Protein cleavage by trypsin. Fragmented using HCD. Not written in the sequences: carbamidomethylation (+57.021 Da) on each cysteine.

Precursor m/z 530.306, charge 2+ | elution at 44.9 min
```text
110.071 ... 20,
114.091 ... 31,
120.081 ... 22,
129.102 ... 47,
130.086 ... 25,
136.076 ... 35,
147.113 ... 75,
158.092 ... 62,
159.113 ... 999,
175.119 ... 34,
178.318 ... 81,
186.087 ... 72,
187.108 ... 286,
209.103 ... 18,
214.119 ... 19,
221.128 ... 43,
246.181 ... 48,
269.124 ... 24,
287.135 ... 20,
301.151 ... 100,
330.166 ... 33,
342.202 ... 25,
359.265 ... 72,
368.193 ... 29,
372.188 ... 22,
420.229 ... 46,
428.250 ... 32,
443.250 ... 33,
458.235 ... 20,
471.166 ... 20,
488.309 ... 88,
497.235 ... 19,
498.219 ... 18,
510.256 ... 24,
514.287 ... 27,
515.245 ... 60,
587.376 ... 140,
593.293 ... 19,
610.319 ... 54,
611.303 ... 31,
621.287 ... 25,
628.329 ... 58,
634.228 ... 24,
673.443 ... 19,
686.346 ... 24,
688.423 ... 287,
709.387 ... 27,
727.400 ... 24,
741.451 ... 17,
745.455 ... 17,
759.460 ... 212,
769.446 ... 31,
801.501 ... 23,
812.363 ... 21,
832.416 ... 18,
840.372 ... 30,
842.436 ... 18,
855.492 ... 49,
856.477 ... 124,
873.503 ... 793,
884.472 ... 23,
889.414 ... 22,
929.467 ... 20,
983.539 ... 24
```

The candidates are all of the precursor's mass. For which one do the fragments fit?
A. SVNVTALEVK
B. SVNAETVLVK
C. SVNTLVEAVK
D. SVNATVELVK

D
Matched b and y fragment ions: 7 for A, 9 for B, 6 for C and 11 for D.

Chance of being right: 99%
Assignments: y1 147.113, y2 246.181, y3 359.265, y4 488.309, y5 587.376, y6 688.423, y7 759.460, y8 873.503, b2 187.108, b3 301.151, b4 372.188, y1-H2O 129.102, y1-NH3 130.086, y7-H2O 741.451, y8-H2O 855.492, y8-NH3 856.477, y8-H2O^2 428.250, a2 159.113, internal NA-CO 158.092, internal NA 186.087, internal VN 214.119, internal NAT-H2O 269.124, internal NAT 287.135, internal TVE 330.166, internal VEL 342.202, internal TVEL 443.250